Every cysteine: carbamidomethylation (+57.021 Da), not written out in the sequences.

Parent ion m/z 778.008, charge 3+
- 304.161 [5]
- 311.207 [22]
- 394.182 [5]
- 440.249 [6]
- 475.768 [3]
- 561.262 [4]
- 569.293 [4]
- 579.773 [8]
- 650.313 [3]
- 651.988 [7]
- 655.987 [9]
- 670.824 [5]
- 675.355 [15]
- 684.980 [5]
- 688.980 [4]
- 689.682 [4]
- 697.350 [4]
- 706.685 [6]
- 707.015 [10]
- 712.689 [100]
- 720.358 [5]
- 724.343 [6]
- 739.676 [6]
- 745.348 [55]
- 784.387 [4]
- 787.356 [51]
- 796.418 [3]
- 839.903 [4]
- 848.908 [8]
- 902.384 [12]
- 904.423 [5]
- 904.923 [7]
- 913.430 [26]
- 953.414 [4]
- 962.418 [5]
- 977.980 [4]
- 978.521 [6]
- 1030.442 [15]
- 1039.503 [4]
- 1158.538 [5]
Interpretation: S[Phospho]LKEEQVS[Phospho]IKQDPEQEER 99%
Modifications: phosphorylation on S1 and phosphorylation on S8
Formula: C90H152N26O42P2
Calculated monoisotopic mass: 2331.0033 Da
Intensity explained: 56%
Bonds covered: 7 of 17
Neutral mass: 2331.002 Da
Peaks accounted for: y2 +ER 304.161, y4 +QE 561.262, y6 +PE 787.356, y6++ 394.182, y7 +D 902.384, y8 +Q 1030.442, y9 +K 1158.538, y9++ 579.773, y15++ 962.418, y11-H3PO4++ 670.824, y12-H3PO4++ 720.358, y13-H3PO4++ 784.387, y14-H3PO4++ 848.908, y15-H3PO4++ 913.430, y15-H2O++ 953.414, b3-H3PO4 311.207, b4-H3PO4 440.249, b5-H3PO4 569.293, b6-H3PO4 697.350, b7-H3PO4 796.418, b12-H3PO4++ 724.343, precursor-H3PO4+++ 745.348

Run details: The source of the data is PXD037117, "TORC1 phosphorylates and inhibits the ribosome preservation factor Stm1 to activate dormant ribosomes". Species listed for the study: Saccharomyces cerevisiae and Homo sapiens. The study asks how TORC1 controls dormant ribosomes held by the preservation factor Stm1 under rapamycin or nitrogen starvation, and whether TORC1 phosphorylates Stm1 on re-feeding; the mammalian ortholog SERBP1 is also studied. Sample details: extract: phosphopeptides (Fe(III)-IMAC enrichment). The spectra were recorded on Orbitrap Fusion Lumos.